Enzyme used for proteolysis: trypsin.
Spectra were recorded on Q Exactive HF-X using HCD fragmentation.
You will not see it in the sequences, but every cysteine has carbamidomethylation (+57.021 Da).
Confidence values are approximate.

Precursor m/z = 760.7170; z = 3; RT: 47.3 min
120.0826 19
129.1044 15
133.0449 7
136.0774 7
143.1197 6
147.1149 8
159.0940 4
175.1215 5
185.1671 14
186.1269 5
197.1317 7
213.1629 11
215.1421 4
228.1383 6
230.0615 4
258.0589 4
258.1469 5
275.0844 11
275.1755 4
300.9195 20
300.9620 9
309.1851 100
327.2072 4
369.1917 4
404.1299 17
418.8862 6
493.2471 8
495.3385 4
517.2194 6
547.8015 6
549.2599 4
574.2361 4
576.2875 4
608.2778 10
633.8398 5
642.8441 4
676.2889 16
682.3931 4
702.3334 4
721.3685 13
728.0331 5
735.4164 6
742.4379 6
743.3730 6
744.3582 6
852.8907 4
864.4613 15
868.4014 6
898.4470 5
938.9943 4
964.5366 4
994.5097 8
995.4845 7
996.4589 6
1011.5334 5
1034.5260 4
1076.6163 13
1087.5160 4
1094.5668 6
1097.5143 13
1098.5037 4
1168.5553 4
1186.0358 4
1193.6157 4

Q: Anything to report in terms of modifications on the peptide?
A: Yes, it is modified: oxidation on M14.

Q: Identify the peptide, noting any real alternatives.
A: CNELGKPVITATQM[+15.9949]LDSMQK
Confidence in the match: confident

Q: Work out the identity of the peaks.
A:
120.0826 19 unassigned
129.1044 15 y1-H2O
133.0449 7 a1
136.0774 7 unassigned
143.1197 6 unassigned
147.1149 8 y1
159.0940 4 unassigned
175.1215 5 unassigned
185.1671 14 unassigned
186.1269 5 unassigned
197.1317 7 unassigned
213.1629 11 unassigned
215.1421 4 unassigned
228.1383 6 unassigned
230.0615 4 unassigned
258.0589 4 b2-NH3
258.1469 5 y2-NH3
275.0844 11 b2
275.1755 4 y2
300.9195 20 unassigned
300.9620 9 unassigned
309.1851 100 unassigned
327.2072 4 unassigned
369.1917 4 unassigned
404.1299 17 b3
418.8862 6 unassigned
493.2471 8 y4
495.3385 4 unassigned
517.2194 6 b4
547.8015 6 b10-H2O^2+
549.2599 4 y9^2+
574.2361 4 b5
576.2875 4 unassigned
608.2778 10 y5
633.8398 5 b12-H2O^2+
642.8441 4 b12^2+
676.2889 16 unassigned
682.3931 4 unassigned
702.3334 4 b6
721.3685 13 y6
728.0331 5 unassigned
735.4164 6 unassigned
742.4379 6 unassigned
743.3730 6 unassigned
744.3582 6 unassigned
852.8907 4 unassigned
864.4613 15 unassigned
868.4014 6 y7
898.4470 5 b8
938.9943 4 unassigned
964.5366 4 unassigned
994.5097 8 b9-NH3
995.4845 7 unassigned
996.4589 6 y8
1011.5334 5 b9
1034.5260 4 unassigned
1076.6163 13 unassigned
1087.5160 4 unassigned
1094.5668 6 b10-H2O
1097.5143 13 y9
1098.5037 4 unassigned
1168.5553 4 y10
1186.0358 4 unassigned
1193.6157 4 unassigned

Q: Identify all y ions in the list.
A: y1, y2, y4, y5, y6, y7, y8, y9 and y10.